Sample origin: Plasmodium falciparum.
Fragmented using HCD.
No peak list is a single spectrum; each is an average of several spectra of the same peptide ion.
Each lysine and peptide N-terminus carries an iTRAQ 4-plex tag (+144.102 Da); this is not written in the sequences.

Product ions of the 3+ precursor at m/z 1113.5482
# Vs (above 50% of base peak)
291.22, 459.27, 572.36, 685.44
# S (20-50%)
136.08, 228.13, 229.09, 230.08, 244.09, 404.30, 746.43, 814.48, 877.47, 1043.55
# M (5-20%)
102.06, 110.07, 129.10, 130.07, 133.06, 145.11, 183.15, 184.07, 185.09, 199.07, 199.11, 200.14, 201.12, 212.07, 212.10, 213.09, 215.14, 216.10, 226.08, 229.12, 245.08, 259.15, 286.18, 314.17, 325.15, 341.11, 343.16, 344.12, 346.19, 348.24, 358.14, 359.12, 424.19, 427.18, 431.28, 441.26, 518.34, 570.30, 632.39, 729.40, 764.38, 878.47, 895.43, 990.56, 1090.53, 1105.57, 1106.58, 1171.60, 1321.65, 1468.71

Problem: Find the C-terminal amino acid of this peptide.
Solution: K (lysine).

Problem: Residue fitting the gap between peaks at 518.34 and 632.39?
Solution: The match is asparagine (N): gap 114.05, residue mass 114.04.

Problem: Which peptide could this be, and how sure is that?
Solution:
1) NSIIIENDQLNDEDIFSEDLMNNNIK - 0.99

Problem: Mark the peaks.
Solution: 291.22 y1 | 404.30 y2 | 518.34 y3 | 632.39 y4 | 746.43 y5 | 877.47 y6 | 990.56 y7 | 1105.57 y8 | 1321.65 y10 | 1468.71 y11 | 259.15 b1 | 346.19 b2 | 459.27 b3 | 572.36 b4 | 685.44 b5 | 814.48 b6 | 1043.55 b8 | 1171.60 b9 | 729.40 y5-NH3 | 441.26 b3-H2O | 431.28 a3 | 200.14 internal LN-CO | 201.12 internal SI | 216.10 internal EN-CO | 226.08 internal EN-H2O | 228.13 internal LN | 229.09 internal NN | 229.12 internal DI | 230.08 internal ND | 244.09 internal EN | 245.08 internal DE | 341.11 internal END-H2O | 343.16 internal LND | 358.14 internal NDQ | 359.12 internal END | 102.06 imm(E) | 145.11 cleaved tag | 878.47 y6 iso1

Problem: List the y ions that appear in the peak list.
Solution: y1, y2, y3, y4, y5, y6, y7, y8, y10 and y11.

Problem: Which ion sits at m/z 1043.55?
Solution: The ion at m/z 1043.55 is b8, corresponding to the first 8 residues (NSIIIEND), charge 1+.

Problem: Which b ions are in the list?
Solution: b1, b2, b3, b4, b5, b6, b8 and b9.